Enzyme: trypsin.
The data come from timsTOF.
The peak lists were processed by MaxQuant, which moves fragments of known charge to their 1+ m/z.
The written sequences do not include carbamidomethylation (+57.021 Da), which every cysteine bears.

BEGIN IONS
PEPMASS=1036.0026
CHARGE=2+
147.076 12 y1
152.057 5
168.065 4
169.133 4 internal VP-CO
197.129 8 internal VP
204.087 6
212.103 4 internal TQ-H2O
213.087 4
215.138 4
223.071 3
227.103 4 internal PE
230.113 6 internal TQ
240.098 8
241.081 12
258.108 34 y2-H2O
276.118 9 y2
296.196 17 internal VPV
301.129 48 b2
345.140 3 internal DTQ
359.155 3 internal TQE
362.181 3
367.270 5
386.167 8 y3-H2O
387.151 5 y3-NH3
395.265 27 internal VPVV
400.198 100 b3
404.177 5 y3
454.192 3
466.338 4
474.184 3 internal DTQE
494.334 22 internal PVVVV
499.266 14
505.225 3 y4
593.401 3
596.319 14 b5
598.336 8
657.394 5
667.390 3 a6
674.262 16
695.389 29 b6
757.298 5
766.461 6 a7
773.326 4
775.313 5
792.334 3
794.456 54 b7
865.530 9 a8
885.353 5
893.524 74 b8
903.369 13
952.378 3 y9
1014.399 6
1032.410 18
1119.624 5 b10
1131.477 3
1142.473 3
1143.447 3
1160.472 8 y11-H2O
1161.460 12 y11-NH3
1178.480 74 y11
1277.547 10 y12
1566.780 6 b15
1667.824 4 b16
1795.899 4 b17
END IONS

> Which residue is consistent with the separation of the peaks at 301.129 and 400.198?
The residue mass of valine (V) is 99.068, which matches the gap of 99.069.

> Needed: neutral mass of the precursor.
Neutral mass = 2 × (m/z − 1.00728) = 2069.991 Da.

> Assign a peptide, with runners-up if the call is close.
* YHVPVVVVPEGSTSDTQEQ: near certain, 99%

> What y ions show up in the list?
y1, y2, y3, y4, y9, y11 and y12.

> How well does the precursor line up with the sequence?
From the calculated m/z, 1036.0026, an error of 0.0 ppm follows.

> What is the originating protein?
Dolichyl-diphosphooligosaccharide--protein glycosyltransferase subunit 2 (Rpn2, Q9DBG6), residues 267 to 285.

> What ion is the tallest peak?
You are looking at b3 at m/z 400.198, which corresponds to the first 3 residues (YHV), charge 1+.